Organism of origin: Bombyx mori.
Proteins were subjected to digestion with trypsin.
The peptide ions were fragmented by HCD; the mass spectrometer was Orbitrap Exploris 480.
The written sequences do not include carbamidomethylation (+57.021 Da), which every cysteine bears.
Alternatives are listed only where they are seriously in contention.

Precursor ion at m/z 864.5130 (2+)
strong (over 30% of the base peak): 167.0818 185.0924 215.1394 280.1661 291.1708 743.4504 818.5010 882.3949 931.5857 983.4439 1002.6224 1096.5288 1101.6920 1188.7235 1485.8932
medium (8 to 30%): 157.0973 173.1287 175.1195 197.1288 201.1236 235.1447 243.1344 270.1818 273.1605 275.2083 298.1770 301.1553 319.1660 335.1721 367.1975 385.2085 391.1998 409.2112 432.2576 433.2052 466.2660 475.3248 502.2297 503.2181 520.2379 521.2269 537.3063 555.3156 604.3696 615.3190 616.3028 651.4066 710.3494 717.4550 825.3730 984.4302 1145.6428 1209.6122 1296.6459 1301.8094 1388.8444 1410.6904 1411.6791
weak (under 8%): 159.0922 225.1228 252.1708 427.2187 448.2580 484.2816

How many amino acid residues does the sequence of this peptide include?
A total of 16 residues.

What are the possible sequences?
EIPSISVALTLESLKK (prob. 99%)

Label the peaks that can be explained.
157.0973 is PS-CO internal; 167.0818 is PS-H2O internal; 173.1287 is SI-CO internal; 185.0924 is PS internal; 201.1236 is SI internal; 215.1394 is a2; 225.1228 is b2-H2O; 243.1344 is b2; 275.2083 is y2; 280.1661 is IPS-H2O internal; 298.1770 is IPS internal; 385.2085 is PSIS internal; 409.2112 is b4-H2O; 427.2187 is b4; 475.3248 is y4; 484.2816 is PSISV internal; 555.3156 is PSISVA internal; 604.3696 is y5; 651.4066 is y12^2; 717.4550 is y6; 743.4504 is y14^2; 818.5010 is y7; 931.5857 is y8; 1002.6224 is y9; 1101.6920 is y10; 1188.7235 is y11; 1301.8094 is y12; 1388.8444 is y13; 1485.8932 is y14

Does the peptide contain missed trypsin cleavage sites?
Total missed: 1 (after K15).

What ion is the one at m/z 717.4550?
Identity of m/z 717.4550: y6 - the last 6 residues (LESLKK), charge 1+.